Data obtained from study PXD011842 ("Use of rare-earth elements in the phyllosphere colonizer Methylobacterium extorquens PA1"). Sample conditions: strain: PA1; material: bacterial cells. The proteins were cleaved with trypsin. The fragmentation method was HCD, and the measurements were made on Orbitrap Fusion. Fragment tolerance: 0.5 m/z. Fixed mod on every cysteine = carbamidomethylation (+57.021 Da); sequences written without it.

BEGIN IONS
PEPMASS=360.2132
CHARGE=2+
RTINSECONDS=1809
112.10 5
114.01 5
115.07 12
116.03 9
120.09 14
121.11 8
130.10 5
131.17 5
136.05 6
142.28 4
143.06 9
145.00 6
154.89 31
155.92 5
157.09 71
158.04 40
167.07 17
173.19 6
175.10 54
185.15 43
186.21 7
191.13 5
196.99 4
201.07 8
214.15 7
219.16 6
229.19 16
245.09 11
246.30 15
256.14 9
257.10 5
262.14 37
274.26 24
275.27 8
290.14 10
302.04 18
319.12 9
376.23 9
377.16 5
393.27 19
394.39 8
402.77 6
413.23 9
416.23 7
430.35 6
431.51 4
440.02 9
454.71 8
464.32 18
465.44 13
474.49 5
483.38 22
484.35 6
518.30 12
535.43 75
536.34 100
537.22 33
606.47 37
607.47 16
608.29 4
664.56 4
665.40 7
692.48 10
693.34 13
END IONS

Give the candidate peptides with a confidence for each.
LAAAFAR - high

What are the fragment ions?
imm. F 120.09, a2 157.09, b2-H2O 167.07, y1 175.10, b2 185.15, y2-NH3 229.19, y2 246.30, b3 256.14, y3-NH3 376.23, y3 393.27, y4 464.32, b5 474.49, y5-NH3 518.30, y5 535.43, y6 606.47, y6 iso1 607.47

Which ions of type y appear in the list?
y1, y2, y3, y4, y5 and y6.

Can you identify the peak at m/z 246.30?
Identity of m/z 246.30: y2 - the last 2 residues (AR), charge 1+.

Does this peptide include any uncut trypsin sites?
No.